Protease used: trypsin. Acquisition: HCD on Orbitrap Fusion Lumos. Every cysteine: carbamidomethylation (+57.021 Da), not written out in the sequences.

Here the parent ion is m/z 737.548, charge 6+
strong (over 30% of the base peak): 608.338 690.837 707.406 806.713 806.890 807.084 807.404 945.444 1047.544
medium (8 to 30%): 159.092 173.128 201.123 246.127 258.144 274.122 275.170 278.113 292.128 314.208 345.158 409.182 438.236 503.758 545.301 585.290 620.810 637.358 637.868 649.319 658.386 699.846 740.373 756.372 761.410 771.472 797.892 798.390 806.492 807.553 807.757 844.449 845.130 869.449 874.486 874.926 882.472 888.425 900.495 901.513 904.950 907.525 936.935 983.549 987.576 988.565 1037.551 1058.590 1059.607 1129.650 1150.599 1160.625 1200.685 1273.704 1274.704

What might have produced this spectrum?
AEAHFSLIHYAGTVDYNITGWLDKNKDPLNETVVGLYQK (prob. 0.90)

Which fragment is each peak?
b15++ 806.890
y5+ 608.338
y6+ 707.406
b17++ 945.444
b13-H2O++ 690.837
b13++ 699.846
y7+ 806.492
b8+ 869.449
b9++ 503.758
y8+ 907.525
internal-TGW 345.158
y3+ 438.236
b16++ 888.425
y10+ 1150.599
b14-H2O++ 740.373
b11++ 620.810
y22+++ 844.449
b12++ 649.319
b15-H2O++ 13C 798.390
b7+ 756.372
immonium W 159.092
b15-H2O++ 797.892
y18++ 1037.551
b17-NH3++ 936.935
y23+++ 882.472
y2-NH3+ 258.144
b4+ 409.182
internal-YN 278.113
b10++ 585.290
y2+ 275.170
internal-YQ 292.128
Likely also present: TVLIM[+15.9949]ELINNVAK/2 at m/z 737.42, with b2+ 201.123, b3+ 314.208, y5+ 545.301, y6+ 658.386, y7+ 771.472, y9+ 1047.544